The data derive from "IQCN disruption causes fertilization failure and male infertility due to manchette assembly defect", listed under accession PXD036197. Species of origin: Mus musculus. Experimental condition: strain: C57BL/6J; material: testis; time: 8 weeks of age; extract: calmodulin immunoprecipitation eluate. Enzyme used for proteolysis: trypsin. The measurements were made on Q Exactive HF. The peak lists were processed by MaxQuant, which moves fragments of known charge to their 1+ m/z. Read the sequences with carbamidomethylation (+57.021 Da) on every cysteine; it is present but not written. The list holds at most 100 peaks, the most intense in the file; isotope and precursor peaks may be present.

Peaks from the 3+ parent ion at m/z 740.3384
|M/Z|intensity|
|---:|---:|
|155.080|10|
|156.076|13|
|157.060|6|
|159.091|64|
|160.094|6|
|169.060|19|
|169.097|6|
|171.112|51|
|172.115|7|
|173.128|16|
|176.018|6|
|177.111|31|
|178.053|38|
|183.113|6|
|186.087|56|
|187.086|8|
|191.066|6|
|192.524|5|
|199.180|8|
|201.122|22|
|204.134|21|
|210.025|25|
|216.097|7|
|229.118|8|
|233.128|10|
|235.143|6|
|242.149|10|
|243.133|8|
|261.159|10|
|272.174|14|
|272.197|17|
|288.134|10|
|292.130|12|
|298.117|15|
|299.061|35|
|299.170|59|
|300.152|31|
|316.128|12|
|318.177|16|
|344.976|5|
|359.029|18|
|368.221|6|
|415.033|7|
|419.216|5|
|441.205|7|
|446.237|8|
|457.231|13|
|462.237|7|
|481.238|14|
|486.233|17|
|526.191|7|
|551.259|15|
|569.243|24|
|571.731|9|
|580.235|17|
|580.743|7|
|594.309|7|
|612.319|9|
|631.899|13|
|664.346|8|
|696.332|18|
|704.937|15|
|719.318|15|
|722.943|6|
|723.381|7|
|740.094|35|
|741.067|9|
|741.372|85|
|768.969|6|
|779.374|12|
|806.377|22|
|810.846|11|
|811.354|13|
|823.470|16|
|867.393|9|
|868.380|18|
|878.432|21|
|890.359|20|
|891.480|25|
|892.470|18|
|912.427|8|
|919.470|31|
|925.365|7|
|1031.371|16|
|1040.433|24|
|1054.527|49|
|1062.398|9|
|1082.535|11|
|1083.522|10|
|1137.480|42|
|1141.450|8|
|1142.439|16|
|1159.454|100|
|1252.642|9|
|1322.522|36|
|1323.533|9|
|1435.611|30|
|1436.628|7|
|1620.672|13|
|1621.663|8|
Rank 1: GLEWIGQIYPGDGDTNYNGK + a sodium ion in place of a proton (+21.982 Da) (site open)
Confidence: 90%
Not ruled out: -
Neutral mass: 2217.993 Da
Peaks accounted for:
159.091 imm(W)
160.094 imm(W) isotope
171.112 b_2
172.115 b_2 isotope
204.134 y_2
299.170 IGQ internal
300.152 b_3
318.177 y_3
462.237 GQIY internal
481.238 y_4
486.233 b_4
571.731 y_11-NH3++
580.235 y_11++
696.332 y_6
810.846 y_15++
811.354 y_7
867.393 y_16++
868.380 y_8
1062.398 y_10
1141.450 y_11-H2O
1142.439 y_11-NH3
1159.454 y_11
1322.522 y_12
1323.533 y_12 isotope
1435.611 y_13
1620.672 y_15
1621.663 y_15 isotope